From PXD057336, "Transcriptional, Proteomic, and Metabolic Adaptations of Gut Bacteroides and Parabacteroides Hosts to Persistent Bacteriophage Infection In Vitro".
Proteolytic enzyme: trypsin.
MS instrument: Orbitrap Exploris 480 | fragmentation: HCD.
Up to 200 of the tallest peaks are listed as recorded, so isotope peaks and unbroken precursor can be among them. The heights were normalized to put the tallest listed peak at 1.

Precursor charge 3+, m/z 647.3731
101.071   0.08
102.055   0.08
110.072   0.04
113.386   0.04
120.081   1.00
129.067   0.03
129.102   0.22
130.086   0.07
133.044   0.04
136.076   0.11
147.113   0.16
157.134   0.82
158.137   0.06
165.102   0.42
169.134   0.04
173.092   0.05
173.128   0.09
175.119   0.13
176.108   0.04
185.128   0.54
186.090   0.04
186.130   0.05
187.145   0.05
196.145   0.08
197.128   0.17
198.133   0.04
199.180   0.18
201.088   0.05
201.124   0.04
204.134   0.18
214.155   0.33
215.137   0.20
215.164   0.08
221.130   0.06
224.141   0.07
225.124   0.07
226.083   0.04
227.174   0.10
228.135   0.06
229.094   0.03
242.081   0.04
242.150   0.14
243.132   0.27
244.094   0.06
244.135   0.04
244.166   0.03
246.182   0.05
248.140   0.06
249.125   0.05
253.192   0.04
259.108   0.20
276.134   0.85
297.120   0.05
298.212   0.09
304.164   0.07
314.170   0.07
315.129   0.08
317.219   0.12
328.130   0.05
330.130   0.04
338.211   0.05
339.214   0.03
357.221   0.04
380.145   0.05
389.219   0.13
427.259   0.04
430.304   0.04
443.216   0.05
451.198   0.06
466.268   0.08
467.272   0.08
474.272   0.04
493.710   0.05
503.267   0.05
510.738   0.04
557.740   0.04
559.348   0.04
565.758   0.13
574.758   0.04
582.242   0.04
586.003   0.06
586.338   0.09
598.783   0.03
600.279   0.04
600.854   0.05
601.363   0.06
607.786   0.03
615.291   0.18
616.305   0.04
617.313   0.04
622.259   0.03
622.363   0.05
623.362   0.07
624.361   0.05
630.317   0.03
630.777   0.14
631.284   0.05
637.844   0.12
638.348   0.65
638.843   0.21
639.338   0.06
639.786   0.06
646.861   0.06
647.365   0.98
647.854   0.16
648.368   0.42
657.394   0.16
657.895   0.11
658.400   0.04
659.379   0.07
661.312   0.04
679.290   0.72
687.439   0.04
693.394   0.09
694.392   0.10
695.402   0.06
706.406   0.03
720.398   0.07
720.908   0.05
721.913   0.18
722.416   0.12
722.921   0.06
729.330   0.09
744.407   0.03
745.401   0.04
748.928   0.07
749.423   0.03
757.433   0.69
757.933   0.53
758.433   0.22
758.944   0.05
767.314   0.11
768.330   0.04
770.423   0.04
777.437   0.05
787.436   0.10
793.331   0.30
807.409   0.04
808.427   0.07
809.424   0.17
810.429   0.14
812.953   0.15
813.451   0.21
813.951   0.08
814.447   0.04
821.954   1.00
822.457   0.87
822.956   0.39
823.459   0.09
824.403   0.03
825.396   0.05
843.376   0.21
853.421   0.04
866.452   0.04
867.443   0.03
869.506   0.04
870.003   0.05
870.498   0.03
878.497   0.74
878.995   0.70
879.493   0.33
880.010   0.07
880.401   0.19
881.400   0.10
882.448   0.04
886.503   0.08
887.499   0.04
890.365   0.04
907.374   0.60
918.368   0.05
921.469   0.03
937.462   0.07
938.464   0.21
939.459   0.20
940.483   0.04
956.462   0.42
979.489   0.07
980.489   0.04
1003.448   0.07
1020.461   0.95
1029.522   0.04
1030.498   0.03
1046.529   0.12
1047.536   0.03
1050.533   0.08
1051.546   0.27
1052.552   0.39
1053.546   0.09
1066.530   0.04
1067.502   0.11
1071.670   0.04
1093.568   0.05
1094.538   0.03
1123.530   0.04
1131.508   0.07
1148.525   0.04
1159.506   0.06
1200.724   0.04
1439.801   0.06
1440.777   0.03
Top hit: ALIEAELEQQKKEIIGK
Assignment confidence: almost certain
PTMs: none | Calculated mass: 1939.0990 Da | Precursor mass error: -0.8 ppm | Matched intensity: 35% | Bond coverage: 12 of 16 | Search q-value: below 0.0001
Identified fragments:
Imm-Q: 101.071
Imm-E: 102.055
y1-H2O: 129.102
y1-NH3: 130.086
y1: 147.113
a2: 157.134
a2 isotope: 158.137
b2: 185.128
b2 isotope: 186.130
y2: 204.134
b3: 298.212
int. IEA: 314.170
y3: 317.219
int. EAE: 330.130
b4: 427.259
y4: 430.304
int. IEAE: 443.216
y5: 559.348
y15³⁺: 586.003
y15³⁺ isotope: 586.338
y10²⁺: 600.854
y11²⁺: 657.394
y11²⁺ isotope: 657.895
y11²⁺ 2nd isotope: 658.400
y6: 687.439
y12²⁺: 721.913
y12²⁺ isotope: 722.416
y12²⁺ 2nd isotope: 722.921
y13²⁺: 757.433
y13²⁺ isotope: 757.933
y13²⁺ 2nd isotope: 758.433
y14-H2O²⁺: 812.953
y14-H2O²⁺ isotope: 813.451
y14-H2O²⁺ 2nd isotope: 813.951
y14-H2O²⁺ 3rd isotope: 814.447
y14²⁺: 821.954
y14²⁺ isotope: 822.457
y14²⁺ 2nd isotope: 822.956
y14²⁺ 3rd isotope: 823.459
y15²⁺: 878.497
y15²⁺ isotope: 878.995
y15²⁺ 2nd isotope: 879.493
Probable co-eluting peptide: FQLNNPMM[+15.9949]ER (2+, m/z 648.30): y1 175.119, b2 276.134, y2 304.164, b3 389.219, y3 451.198, y4 582.242, y5 679.290, y6 793.331, y7 907.374, y8 1020.461, y9 1148.525